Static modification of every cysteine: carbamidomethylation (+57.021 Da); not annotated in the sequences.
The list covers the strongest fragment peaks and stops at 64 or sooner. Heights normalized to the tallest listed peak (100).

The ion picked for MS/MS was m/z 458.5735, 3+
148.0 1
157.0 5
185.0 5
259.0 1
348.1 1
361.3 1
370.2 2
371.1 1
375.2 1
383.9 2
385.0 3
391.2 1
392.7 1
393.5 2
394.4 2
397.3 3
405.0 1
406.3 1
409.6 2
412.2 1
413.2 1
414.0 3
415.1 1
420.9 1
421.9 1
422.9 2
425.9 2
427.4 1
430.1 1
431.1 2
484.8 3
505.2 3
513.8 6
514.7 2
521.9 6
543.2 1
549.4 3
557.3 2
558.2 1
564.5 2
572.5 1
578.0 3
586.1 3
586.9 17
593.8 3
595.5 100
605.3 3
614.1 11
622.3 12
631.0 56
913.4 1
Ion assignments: {"393.5": "y6++", "513.8": "y8++ +LK", "595.5": "y9++ +Y", "631.0": "y10++ +A", "185.0": "b2 +LA", "484.8": "b8++", "549.4": "b9++ +E", "614.1": "b10++ +E", "157.0": "a2", "622.3": "y10-NH3++ or y10-H2O++"}
Candidate: LAYLKKNHEEE
P(correct): 0.99
Mods: none
Calculated monoisotopic mass: 1372.6987 Da
Error: -0.0 ppm
Matched intensity: 69%
Backbone bonds with an ion: 7 of 10
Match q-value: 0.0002
Precursor neutral mass: 1372.699 Da
Residues the ladder does not order: L4-K5, K6-H8

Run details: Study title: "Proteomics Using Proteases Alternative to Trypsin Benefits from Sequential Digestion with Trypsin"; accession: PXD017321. Sample: Schizosaccharomyces pombe OY26. Sample conditions: strain: oy26; material: whole cell lysate; extract: in-gel digest with GluC. Digestion was done with Glu-C. Mass spectrometer: LTQ Orbitrap Elite. Fragmentation method: CID. The fragment scans are low resolution (about ±0.5 m/z).